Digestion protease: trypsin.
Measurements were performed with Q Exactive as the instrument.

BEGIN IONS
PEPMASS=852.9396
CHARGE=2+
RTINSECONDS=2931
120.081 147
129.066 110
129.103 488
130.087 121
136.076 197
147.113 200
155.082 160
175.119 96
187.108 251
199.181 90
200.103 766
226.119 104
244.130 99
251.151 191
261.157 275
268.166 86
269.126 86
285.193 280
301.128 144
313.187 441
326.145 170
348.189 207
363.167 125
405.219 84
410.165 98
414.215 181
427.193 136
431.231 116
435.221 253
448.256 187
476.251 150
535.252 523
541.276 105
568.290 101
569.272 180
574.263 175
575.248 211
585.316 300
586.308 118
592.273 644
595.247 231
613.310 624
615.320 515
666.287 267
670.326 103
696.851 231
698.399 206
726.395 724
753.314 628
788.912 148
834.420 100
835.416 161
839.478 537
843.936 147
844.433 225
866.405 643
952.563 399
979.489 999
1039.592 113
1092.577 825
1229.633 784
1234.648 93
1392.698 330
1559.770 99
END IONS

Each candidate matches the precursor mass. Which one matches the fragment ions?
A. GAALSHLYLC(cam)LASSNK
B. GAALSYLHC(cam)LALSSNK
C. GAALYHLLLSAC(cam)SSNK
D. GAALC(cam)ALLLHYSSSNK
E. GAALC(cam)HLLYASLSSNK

C: GAALYHLLLSAC(cam)SSNK.

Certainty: 0.99
Fragment assignments:
  147.11 y1
  261.16 y2
  348.19 y3
  435.22 y4
  595.25 y5
  666.29 y6
  753.31 y7
  866.41 y8
  979.49 y9
  1092.58 y10
  1229.63 y11
  615.32 y11++
  1392.70 y12
  696.85 y12++
  788.91 y14++
  129.07 b2
  200.10 b3
  313.19 b4
  476.25 b5
  613.31 b6
  726.40 b7
  839.48 b8
  952.56 b9
  1039.59 b10
  129.10 y1-H2O
  130.09 y1-NH3
  244.13 y2-NH3
  285.19 a4
  448.26 a5
  585.32 a6
  698.40 a7
  843.94 parent-H2O++
  844.43 parent-NH3++
  251.15 internal HL
  301.13 internal YH
  414.22 internal LYH
  136.08 Y immonium